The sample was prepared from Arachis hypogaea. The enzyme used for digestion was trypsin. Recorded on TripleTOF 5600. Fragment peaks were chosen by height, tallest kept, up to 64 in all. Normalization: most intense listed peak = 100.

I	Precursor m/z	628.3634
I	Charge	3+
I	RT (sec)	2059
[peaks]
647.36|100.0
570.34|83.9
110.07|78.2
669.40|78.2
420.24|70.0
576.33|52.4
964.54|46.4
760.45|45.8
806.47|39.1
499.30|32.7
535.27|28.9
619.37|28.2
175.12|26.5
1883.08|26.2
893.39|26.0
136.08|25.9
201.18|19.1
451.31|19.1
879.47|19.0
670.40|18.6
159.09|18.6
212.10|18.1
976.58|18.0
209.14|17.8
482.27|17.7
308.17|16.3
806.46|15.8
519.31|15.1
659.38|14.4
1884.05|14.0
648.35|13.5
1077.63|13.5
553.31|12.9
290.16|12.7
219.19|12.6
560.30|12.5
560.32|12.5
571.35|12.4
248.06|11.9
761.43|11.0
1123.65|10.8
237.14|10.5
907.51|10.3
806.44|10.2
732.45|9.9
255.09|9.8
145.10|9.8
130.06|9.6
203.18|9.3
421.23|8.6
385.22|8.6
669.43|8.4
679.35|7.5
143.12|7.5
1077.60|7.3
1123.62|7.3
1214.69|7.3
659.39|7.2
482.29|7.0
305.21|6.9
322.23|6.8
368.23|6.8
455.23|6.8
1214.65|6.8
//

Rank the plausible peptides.
[iTRAQ8plex]-DVGAIFGLHVAPNIR (prob. 99%)

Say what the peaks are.
ion	m/z
y1	175.12
y4	499.30
y5	570.34
y6	669.40
y7	806.46
y9	976.58
y10	1123.65
b1	420.24
b2	519.31
b3	576.33
b4	647.36
b5	760.45
b6	907.51
b7	964.54
b8	1077.63
b9	1214.69
y3-NH3	385.22
y4-NH3	482.27
y5-NH3	553.31
a4	619.37
precursor	1883.08
int HV-CO	209.14
int PN	212.10
int HV	237.14
int GLH	308.17
imm. H	110.07
whole tag	305.21

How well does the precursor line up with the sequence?
Expected m/z 628.3650; deviation -2.5 ppm.

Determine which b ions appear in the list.
b1, b2, b3, b4, b5, b6, b7, b8 and b9.

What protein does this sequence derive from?
IAA-amino acid hydrolase ILR1-like (DS421_19g640720, A0A6B9V584), residues 191 to 205 (other genes whose proteins hold it: 1).

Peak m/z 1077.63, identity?
At m/z 1077.63: b8, corresponding to the first 8 residues (DVGAIFGL), charge 1+.